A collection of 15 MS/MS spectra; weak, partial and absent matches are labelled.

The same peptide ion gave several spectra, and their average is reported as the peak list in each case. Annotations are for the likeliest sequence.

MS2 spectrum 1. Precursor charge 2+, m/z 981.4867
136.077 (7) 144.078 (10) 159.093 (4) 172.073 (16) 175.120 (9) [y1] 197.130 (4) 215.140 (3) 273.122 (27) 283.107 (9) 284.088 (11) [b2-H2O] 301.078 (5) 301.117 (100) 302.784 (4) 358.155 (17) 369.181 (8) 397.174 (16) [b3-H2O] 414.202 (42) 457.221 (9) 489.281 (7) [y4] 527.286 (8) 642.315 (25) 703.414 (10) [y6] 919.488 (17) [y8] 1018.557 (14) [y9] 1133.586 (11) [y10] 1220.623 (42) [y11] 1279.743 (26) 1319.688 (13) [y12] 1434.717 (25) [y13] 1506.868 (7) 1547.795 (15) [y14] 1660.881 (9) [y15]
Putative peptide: (cm)-NELLDVSDVSETINSIR - 99%
Cleavages seen: 11 of 16

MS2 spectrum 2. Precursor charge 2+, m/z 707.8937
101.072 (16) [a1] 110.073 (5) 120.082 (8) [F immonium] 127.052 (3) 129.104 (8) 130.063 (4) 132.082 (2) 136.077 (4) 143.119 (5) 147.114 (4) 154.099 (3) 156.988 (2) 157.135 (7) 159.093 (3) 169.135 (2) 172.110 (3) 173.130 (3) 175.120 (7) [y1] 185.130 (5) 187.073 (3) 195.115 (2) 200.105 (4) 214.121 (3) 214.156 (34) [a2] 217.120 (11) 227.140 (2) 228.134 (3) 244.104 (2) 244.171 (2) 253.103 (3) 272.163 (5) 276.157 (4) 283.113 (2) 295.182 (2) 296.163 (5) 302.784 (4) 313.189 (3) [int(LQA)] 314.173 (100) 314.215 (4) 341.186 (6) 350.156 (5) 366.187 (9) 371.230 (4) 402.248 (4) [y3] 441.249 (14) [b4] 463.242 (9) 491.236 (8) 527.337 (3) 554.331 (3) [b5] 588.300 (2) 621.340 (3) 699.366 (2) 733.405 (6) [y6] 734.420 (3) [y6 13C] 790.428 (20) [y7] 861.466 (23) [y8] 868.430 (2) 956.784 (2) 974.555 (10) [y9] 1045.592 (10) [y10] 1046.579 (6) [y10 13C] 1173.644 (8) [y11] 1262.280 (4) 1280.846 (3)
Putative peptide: (cam)-ALQAIAGPFSQVR - 99%
Cleavages seen: 8 of 12

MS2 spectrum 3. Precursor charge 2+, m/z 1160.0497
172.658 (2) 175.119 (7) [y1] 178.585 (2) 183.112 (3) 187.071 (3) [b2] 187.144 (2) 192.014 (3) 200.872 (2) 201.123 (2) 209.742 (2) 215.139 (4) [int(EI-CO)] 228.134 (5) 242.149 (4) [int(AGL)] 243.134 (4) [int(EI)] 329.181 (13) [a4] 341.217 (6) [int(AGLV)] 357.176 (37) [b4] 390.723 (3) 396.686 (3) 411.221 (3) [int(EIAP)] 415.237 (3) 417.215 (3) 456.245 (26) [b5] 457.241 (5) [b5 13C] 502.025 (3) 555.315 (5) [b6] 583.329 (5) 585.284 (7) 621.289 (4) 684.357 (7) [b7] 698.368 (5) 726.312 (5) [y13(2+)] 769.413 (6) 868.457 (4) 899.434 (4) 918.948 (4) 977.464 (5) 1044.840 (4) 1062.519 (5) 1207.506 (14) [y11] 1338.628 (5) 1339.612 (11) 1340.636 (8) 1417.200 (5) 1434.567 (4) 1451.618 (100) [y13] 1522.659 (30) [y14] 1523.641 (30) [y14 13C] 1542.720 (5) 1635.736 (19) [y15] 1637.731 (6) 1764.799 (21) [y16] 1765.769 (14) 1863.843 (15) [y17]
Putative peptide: DAGLVVEIAPFGGECSQNEIDR - 90%
Cleavages seen: 9 of 21

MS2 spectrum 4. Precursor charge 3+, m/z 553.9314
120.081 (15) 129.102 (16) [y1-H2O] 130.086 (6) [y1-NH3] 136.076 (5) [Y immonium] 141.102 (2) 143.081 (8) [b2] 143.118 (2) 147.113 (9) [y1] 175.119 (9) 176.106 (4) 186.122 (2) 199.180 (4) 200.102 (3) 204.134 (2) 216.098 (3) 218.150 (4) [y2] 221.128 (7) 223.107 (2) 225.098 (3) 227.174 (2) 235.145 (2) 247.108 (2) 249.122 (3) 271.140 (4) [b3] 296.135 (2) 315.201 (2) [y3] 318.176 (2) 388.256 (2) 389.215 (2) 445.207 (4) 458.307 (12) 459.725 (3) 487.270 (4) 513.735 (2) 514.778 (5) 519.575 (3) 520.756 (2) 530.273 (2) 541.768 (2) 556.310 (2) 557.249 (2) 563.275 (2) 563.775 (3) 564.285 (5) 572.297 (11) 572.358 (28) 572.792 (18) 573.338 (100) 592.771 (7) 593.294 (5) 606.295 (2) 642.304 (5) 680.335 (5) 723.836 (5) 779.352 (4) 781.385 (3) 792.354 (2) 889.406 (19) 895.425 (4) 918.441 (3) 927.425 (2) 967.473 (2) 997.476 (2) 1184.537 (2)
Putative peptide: AAQYVASHPGEVC(diox)PAK - 90%
Cleavages seen: 5 of 15

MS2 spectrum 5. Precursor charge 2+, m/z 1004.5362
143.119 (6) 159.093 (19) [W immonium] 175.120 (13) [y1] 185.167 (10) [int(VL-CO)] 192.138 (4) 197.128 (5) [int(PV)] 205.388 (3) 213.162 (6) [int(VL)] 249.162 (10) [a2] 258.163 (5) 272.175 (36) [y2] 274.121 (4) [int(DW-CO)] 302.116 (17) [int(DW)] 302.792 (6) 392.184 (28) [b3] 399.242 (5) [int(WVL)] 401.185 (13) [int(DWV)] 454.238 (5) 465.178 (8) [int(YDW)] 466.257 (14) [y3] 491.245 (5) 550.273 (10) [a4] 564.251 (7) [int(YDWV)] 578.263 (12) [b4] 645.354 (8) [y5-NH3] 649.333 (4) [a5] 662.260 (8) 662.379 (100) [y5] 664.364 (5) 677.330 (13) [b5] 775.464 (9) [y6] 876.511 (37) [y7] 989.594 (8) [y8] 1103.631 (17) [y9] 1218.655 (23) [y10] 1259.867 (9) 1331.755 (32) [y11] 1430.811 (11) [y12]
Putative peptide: LYDWVLDNITIPVH(cam)PR - 99%
Cleavages seen: 12 of 15

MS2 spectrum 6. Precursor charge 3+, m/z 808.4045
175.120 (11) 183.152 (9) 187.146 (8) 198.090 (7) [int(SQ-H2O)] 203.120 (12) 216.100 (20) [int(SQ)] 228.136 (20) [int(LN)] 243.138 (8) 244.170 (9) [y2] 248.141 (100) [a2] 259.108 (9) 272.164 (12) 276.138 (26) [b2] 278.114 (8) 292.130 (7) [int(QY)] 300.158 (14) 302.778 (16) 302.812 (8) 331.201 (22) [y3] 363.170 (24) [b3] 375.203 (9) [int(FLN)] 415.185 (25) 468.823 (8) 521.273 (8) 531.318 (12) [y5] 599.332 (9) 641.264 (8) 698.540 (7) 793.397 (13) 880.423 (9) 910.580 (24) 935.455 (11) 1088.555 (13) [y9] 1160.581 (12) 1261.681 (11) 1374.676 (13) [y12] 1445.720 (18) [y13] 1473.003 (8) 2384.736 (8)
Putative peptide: (cam)-AFSQFLNLANTAEQYHSISPK - 90%
Cleavages seen: 8 of 20

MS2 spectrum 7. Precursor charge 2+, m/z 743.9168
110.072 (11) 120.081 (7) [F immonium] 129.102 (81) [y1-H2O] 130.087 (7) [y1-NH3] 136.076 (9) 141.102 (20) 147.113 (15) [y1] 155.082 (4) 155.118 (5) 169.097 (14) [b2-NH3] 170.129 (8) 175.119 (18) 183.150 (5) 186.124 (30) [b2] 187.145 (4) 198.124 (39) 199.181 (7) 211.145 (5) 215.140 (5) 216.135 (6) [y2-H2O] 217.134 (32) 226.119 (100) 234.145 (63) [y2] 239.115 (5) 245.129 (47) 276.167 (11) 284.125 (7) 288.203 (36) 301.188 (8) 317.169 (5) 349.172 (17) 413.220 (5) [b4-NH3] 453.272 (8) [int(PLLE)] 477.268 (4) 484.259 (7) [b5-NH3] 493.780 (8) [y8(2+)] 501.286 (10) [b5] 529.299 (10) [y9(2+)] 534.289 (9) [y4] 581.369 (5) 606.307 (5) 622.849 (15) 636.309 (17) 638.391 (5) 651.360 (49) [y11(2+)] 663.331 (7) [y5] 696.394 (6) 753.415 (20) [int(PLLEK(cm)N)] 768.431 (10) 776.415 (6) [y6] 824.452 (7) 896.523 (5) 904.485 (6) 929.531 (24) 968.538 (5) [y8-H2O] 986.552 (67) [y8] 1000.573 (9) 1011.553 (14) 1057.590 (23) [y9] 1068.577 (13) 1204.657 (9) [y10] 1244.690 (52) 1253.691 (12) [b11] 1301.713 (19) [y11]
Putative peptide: GKPFAPLLEK(cm)NSK - 99%
Cleavages seen: 9 of 12

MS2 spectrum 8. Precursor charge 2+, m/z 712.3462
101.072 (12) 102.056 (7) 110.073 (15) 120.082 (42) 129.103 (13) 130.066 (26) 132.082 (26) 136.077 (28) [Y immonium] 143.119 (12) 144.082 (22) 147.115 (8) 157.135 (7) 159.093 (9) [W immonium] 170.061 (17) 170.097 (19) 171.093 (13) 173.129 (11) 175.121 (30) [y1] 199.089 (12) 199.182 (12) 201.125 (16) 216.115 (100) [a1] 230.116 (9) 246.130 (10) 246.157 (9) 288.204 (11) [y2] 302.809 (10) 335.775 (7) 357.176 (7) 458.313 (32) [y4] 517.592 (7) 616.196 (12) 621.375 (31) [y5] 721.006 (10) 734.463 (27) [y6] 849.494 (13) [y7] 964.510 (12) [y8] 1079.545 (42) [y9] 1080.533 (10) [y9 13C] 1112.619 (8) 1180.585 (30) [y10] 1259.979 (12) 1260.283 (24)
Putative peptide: (cam)-WTDDDLYGIIR - 99%
Cleavages seen: 9 of 10

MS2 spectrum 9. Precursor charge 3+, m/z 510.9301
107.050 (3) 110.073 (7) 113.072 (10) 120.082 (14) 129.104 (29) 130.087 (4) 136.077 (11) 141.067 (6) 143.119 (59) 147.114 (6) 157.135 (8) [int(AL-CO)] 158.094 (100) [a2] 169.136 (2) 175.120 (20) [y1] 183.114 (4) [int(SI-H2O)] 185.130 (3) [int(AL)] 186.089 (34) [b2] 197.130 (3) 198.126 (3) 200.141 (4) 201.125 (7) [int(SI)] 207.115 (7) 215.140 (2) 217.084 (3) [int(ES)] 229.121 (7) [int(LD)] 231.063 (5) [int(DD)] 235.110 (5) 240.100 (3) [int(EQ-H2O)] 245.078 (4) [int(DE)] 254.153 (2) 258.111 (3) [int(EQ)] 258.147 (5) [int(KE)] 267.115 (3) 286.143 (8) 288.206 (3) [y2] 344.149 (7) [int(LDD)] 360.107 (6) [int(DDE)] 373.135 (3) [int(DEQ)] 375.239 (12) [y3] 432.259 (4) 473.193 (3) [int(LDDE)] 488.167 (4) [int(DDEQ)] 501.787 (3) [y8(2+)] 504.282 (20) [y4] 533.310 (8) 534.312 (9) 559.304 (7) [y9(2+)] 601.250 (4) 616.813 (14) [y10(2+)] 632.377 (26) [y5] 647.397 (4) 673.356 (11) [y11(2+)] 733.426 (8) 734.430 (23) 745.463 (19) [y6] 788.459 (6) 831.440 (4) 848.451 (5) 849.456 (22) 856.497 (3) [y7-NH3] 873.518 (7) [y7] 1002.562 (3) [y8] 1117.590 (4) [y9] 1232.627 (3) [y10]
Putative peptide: (cam)-GALDDEQLKESIR - 99%
Cleavages seen: 11 of 12

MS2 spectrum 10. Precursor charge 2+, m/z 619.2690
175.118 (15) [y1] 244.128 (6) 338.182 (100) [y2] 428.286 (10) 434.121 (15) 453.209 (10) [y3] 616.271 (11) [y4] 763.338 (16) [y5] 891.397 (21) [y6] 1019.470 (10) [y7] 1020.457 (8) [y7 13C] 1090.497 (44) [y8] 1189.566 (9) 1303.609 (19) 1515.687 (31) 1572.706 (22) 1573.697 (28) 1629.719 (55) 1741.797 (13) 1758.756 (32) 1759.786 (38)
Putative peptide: M(ox)AQQFYDYR - 99%
Cleavages seen: 8 of 8

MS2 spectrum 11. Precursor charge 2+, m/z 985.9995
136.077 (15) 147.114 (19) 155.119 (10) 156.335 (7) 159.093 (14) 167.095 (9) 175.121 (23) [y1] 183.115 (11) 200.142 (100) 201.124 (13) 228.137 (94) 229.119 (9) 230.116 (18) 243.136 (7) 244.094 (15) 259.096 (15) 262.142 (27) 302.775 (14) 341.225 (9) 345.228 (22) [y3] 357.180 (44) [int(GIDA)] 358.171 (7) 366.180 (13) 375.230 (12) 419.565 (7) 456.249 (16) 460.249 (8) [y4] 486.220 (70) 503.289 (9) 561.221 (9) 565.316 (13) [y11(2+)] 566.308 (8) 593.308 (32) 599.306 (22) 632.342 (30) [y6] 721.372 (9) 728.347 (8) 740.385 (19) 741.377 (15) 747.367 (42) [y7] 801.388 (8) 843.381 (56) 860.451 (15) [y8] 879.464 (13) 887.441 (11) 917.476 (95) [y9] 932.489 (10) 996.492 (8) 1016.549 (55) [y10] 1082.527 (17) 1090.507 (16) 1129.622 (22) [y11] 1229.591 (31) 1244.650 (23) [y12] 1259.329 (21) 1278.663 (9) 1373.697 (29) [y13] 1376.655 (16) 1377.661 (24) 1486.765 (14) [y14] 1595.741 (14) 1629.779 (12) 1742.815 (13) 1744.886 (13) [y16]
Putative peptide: (prop)-VAEEIEDIVGIDATDAVR - 99%
Cleavages seen: 13 of 17

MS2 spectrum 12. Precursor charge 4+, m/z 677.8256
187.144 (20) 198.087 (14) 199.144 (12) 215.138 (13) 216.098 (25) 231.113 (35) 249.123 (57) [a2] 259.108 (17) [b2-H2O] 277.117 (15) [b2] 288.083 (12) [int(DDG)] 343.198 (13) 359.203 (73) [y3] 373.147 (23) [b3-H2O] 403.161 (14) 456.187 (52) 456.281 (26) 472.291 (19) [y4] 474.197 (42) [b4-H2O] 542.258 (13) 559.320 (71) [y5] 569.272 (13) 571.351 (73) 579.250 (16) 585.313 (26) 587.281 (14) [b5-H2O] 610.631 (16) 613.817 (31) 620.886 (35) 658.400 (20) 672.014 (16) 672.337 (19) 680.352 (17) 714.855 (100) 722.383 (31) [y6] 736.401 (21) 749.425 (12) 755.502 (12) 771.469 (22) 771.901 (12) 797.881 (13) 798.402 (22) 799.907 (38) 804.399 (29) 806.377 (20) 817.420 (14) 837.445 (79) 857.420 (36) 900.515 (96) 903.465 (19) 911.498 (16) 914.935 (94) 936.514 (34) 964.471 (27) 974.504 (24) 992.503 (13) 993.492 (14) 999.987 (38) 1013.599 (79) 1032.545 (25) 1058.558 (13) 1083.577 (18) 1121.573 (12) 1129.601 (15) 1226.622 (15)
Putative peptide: EFNTIAVDDGIAMGHGGM(cam)LYSLPSR - 40%; or EFNTIAVDDGIAM(cam)GHGGMLYSLPSR - 30%; or EFNTIAVDDGIAMGH(cam)GGMLYSLPSR - 15%
Positional isomers that this scan does not fully resolve.

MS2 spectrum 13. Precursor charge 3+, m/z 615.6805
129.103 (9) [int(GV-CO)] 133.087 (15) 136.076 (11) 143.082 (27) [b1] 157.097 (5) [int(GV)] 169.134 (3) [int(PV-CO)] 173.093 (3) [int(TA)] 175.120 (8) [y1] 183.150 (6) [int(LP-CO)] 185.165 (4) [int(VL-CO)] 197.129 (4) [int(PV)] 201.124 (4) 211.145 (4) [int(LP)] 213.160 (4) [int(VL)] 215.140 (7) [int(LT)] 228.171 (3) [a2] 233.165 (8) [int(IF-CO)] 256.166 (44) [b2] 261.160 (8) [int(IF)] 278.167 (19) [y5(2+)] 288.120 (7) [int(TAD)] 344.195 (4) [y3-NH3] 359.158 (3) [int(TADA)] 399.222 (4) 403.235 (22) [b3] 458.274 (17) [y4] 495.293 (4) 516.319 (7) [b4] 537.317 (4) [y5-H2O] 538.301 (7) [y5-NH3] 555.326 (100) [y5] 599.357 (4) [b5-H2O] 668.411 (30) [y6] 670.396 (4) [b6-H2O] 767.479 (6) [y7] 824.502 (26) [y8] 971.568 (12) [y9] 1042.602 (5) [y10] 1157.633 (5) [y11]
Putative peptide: (carb)-VIFLTADAFGVLPPVSR - 99%
Cleavages seen: 13 of 16

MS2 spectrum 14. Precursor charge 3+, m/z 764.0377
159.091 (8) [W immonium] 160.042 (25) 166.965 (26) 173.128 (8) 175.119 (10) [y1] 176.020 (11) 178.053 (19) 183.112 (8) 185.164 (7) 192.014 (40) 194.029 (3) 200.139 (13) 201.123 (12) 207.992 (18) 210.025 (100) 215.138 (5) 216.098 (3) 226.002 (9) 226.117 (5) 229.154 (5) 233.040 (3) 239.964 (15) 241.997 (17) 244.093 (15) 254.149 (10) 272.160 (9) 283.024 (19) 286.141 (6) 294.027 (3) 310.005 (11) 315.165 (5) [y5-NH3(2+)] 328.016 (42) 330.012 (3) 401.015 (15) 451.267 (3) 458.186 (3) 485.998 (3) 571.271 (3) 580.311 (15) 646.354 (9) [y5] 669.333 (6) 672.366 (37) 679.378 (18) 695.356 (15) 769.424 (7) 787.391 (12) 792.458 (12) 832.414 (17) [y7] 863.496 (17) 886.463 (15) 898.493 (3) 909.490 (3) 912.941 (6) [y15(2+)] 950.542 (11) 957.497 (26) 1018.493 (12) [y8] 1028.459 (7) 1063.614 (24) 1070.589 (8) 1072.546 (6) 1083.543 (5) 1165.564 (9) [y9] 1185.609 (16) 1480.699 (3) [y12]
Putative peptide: AF(triox)AKTDKDSLFWGEQTIER - 90%
Cleavages seen: 7 of 18

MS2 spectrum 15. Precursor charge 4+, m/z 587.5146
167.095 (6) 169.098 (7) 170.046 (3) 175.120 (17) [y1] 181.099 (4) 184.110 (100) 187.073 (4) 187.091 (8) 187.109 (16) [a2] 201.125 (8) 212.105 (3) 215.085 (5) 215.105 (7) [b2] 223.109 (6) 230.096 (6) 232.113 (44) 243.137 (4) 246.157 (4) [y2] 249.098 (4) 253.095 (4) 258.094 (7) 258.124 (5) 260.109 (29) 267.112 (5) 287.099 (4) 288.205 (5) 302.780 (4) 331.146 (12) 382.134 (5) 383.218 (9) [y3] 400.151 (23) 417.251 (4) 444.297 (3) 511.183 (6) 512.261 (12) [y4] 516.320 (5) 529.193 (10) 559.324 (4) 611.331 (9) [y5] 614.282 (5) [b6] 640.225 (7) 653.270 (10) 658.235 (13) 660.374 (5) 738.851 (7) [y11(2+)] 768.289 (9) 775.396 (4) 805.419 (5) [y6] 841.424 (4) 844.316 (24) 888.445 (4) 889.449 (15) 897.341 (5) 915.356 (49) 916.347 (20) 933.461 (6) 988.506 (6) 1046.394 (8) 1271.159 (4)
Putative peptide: VDLDGNPCGELDE(cam)QH(cam)VEHAR - 25%; or VDLDGNPCGE(cam)LDEQH(cam)VEHAR - 25%; or (cam)-VDLDGNPCGELDEQH(cam)VEHAR - 20%; or VDLDGNPCGELD(cam)EQH(cam)VEHAR - 20%
Positional isomers that this scan does not fully resolve.

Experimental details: The sample was prepared from Escherichia coli. Spectra were acquired by HCD fragmentation.